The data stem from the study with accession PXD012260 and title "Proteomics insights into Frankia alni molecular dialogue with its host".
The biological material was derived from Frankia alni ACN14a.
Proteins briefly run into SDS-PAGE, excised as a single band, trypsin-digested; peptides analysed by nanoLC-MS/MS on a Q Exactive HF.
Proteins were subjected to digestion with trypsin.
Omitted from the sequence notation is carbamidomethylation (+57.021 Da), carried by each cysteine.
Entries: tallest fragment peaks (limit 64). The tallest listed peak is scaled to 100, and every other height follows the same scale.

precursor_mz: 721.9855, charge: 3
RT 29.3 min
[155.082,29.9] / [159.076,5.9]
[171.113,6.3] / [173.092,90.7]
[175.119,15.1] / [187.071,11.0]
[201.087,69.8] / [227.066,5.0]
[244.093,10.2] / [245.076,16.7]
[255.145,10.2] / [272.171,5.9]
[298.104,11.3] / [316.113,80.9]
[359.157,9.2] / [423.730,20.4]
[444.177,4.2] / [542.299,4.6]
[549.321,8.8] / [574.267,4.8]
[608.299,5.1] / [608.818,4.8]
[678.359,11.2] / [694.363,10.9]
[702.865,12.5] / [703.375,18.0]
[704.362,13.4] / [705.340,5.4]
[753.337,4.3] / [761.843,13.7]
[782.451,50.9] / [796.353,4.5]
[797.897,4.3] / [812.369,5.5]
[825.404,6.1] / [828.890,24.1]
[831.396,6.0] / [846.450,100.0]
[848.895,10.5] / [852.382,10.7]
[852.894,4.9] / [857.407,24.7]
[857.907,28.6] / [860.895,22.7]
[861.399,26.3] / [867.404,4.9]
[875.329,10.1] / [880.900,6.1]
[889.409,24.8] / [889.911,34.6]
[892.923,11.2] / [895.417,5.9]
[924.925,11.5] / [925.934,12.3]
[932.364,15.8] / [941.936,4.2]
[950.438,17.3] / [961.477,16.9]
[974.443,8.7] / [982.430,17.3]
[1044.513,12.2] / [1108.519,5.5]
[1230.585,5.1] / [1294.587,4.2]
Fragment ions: GP internal = 155.082, DA-CO internal = 159.076, a2 = 173.092, DA internal = 187.071, b2 = 201.087, ED-H2O internal = 227.066, DAG internal = 244.093, ED internal = 245.076, b3-H2O = 298.104, b3 = 316.113, y7^2 = 423.730, b5 = 444.177, y4 = 549.321, y5 = 678.359, y12-NH3^2 = 753.337, y12^2 = 761.843, y7-CH4SO = 782.451, y13^2 = 812.369, y14-CH4SO^2 = 828.890, y7 = 846.450, y14-NH3^2 = 852.382, y15-CH4SO^2 = 857.407, y15-CH4SO^2 M+1 = 857.907, y14^2 = 860.895, y14^2 M+1 = 861.399, y15-NH3^2 = 880.900, y15^2 = 889.409, y15^2 M+1 = 889.911, y16-CH4SO^2 = 892.923, y16^2 = 924.925, y17-CH4SO^2 = 950.438, y8 = 961.477, y17^2 = 982.430, y9-CH4SO = 1044.513, y9 = 1108.519, y10 = 1294.587
Suggested sequence: AEDAGPTNNWM(+15.99)DPAEM(+15.99)RVK
Confidence: 99%
Other contenders: none close
Modifications: oxidation on M11 and oxidation on M16
Elemental formula: C89H138N26O33S2
Calculated mass: 2162.9361 Da
Precursor mass error: -0.7 ppm
Explained intensity: 79%
Bonds covered: 12 of 18
Organism: Frankia alni
Precursor neutral mass: 2162.935 Da
Order taken from the database: A1-E2, P13-A14, M16-K19